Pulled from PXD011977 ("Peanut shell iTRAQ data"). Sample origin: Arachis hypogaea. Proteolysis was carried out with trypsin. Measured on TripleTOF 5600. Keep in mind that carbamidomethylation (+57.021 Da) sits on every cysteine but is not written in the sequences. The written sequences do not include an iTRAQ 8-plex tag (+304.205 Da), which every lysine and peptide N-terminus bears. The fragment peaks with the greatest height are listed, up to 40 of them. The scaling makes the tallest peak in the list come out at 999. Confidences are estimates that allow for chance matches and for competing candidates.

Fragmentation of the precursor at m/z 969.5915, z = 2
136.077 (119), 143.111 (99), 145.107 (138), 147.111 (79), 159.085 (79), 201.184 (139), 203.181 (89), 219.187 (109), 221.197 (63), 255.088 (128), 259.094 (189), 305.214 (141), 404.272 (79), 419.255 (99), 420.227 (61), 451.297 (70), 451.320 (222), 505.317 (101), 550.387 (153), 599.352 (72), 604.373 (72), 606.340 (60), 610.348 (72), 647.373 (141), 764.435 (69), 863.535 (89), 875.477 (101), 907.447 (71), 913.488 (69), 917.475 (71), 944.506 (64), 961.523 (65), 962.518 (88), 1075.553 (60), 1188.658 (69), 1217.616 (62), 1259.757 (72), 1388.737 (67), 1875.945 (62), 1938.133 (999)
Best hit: NLDLDSIIAEVK
Match probability: 0.99
Molecular formula: C72[13C]14H148N20[15N]2O27 | Calculated mass: 1937.1295 Da | Cleavages seen: 8 of 11 | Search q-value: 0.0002 | Order not fixed by the main ion series: L2-D3, L4-D5, A9-E10
What each peak is: tag ion = 305.214; b1 = 419.255; y1 = 451.320; y2 = 550.387; b3 = 647.373; y5 = 863.535; b5 = 875.477; b6-H2O = 944.506; b6 = 962.518; b8 = 1188.658; b10 = 1388.737; precursor = 1938.133